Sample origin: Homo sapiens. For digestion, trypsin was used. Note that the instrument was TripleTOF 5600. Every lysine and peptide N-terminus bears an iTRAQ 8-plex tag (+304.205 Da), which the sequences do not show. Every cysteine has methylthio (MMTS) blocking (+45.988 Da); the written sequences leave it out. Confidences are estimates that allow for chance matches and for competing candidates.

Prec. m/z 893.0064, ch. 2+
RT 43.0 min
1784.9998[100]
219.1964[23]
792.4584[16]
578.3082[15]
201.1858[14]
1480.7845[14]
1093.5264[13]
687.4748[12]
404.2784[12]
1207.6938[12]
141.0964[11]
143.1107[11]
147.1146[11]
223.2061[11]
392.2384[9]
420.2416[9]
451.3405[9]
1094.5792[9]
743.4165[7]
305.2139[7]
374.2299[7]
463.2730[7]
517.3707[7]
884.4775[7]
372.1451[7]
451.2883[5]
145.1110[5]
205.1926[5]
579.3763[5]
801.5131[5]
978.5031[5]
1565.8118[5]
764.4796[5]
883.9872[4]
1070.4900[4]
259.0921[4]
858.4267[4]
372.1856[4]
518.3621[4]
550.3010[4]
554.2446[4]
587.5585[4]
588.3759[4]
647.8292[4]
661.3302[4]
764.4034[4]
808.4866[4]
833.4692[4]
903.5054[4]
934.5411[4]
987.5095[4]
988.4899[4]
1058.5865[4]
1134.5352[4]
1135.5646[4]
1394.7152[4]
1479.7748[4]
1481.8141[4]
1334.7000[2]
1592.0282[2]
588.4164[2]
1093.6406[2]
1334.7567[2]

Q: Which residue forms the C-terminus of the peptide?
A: K = lysine.

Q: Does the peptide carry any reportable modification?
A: No.

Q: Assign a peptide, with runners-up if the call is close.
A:
- SADTLWDIQK, probability 99%

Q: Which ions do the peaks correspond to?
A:
578.3082: b3
1093.5264: b7
1207.6938: y7
392.2384: b1
463.2730: b2
884.4775: precursor-NH3(2+)
579.3763: y2
978.5031: b6
883.9872: precursor-H2O(2+)
550.3010: a3
661.3302: b4-H2O
1334.7000: b9